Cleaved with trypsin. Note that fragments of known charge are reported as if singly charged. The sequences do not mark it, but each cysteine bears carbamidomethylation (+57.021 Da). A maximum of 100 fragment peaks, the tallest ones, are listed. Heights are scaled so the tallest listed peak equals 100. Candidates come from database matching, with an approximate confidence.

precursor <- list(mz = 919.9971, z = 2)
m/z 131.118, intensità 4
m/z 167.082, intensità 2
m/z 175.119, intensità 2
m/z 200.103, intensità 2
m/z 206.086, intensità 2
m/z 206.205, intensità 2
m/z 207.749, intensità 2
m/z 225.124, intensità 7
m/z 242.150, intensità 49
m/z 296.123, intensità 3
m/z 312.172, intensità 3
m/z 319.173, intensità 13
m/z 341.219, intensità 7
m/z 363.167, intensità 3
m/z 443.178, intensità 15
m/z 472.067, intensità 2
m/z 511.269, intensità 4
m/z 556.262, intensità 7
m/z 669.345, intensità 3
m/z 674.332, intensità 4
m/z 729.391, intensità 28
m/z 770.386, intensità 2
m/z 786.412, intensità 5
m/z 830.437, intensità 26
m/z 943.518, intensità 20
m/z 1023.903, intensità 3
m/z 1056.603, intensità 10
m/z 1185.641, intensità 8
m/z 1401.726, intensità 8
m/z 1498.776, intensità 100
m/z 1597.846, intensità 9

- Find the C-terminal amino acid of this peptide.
  That is arginine (R).

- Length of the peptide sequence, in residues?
  Residues: 17.

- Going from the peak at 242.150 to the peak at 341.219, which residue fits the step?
  The match is valine (V): gap 99.069, residue mass 99.068.

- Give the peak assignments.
  175.119 y1 +R
319.173 y3 +SG
729.391 y7
830.437 y8 +T
943.518 y9 +L
1056.603 y10 +L
1185.641 y11 +E
1401.726 y13 +SE
1498.776 y14 +P
1597.846 y15 +V
242.150 b2 +IQ
341.219 b3 +V
225.124 b2-NH3
443.178 internal PSEE
556.262 internal PSEEL
669.345 internal PSEELL

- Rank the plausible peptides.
  - IQVPSEELLTPVVDSGR (firm, 99%)

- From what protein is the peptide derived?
  USP6 N-terminal-like protein isoform X1 (LOC113494022, A0A7E5VHZ5, Trichoplusia ni), residues 581 to 597.

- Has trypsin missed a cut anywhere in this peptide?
  Count: 0.